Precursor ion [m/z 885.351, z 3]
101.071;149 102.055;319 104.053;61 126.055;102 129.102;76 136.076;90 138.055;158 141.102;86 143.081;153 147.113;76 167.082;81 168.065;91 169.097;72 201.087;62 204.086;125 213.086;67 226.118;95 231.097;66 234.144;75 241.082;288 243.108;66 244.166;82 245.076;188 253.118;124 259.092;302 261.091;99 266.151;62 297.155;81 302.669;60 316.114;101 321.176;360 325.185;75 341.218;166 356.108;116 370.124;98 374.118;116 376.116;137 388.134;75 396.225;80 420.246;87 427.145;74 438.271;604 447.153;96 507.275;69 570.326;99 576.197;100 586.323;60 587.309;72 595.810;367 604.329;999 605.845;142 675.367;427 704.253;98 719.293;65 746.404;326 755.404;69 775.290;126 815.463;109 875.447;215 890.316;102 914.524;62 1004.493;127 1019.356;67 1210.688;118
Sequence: MEDAEQADEEDEEEEEAAPSVSSK - 99%
Elemental formula: C104H160N26O53S; Monoisotopic mass: 2653.0345 Da; From protein: DNA topoisomerase 2 (Top2, P15348); Species: Drosophila melanogaster; Residues whose order the peaks leave open: M1-E2, E10-E14
Peak annotations: 604.329: y6; 675.367: y7; 321.176: y3; 746.404: y8; 102.055: immonium E; 259.092: int. EE; 241.082: int. EE-18; 875.447: y9; 245.076: int. ED; 143.081: int. AA; 101.071: immonium Q; 376.116: b3; 1004.493: y10; 775.290: b7; 374.118: int. DEE; 356.108: int. DEE-18; 890.316: b8; 316.114: int. EDA; 576.197: b5; 261.091: b2; 704.253: b6; 370.124: int. EEE-18; 447.153: b4; 420.246: y4; 141.102: int. AP-28; 147.113: y1; 129.102: y1-18; 388.134: int. EEE; 234.144: y2; 169.097: int. AP; 587.309: y6-17; 507.275: y5; 1019.356: b9; 231.097: int. EE-28; 201.087: int. AE; 104.053: immonium M; 302.669: y6^2; 586.323: y6-18

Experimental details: Derived from Drosophila melanogaster. enzyme=trypsin. Acquired on Q Exactive with HCD.